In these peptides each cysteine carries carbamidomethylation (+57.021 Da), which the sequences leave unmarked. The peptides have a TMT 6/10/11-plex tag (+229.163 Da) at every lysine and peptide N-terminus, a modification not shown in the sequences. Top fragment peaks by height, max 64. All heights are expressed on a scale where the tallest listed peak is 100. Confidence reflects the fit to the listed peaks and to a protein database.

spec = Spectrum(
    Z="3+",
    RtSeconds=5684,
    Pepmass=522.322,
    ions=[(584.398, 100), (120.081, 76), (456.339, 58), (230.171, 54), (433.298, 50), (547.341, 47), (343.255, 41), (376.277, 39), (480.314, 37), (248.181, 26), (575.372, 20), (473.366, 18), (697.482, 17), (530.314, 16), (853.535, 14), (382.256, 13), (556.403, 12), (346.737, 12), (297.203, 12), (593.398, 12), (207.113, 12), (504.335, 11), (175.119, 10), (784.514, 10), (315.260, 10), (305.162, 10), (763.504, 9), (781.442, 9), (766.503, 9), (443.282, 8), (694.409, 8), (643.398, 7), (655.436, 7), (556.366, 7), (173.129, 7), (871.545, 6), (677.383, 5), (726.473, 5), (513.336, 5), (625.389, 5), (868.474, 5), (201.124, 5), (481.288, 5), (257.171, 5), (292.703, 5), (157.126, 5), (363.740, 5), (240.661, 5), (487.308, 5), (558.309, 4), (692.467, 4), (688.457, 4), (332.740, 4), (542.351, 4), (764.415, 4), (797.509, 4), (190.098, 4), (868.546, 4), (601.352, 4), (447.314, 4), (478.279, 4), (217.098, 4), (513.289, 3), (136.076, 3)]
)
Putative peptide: LLQISSFNGK
Confidence: 0.99
Calculated mass: 1563.9390 Da
Explained intensity: 64%
Neutral mass: 1563.944 Da
Identified fragments:
  120.081 F immonium
  173.129 int. IS-CO
  201.124 int. IS
  230.171 whole tag
  315.260 a1+
  343.255 b1+
  376.277 y1+
  433.298 y2+
  456.339 b2+
  530.314 y3-NH3+
  547.341 y3+
  556.403 a3+
  584.398 b3+
  677.383 y4-NH3+
  694.409 y4+
  697.482 b4+
  764.415 y5-NH3+
  766.503 b5-H2O+
  781.442 y5+
  784.514 b5+
  853.535 b6-H2O+
  868.474 y6+
  871.545 b6+
Probable second peptide in the scan: LHIVALIAQK (3+), giving b2+ 480.314, y2+ 504.335, y3+ 575.372, b3+ 593.398, y4+ 688.457, b4+ 692.467, b5+ 763.504

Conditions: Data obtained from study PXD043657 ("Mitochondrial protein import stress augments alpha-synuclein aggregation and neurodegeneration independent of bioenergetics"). Sample: Mus musculus. Sample conditions: material: spinal cord, Triton X-100 insoluble fraction; extract: 0.5% Triton X-100 insoluble fraction. Proteins were proteolysed with trypsin. Run on Orbitrap Fusion Lumos.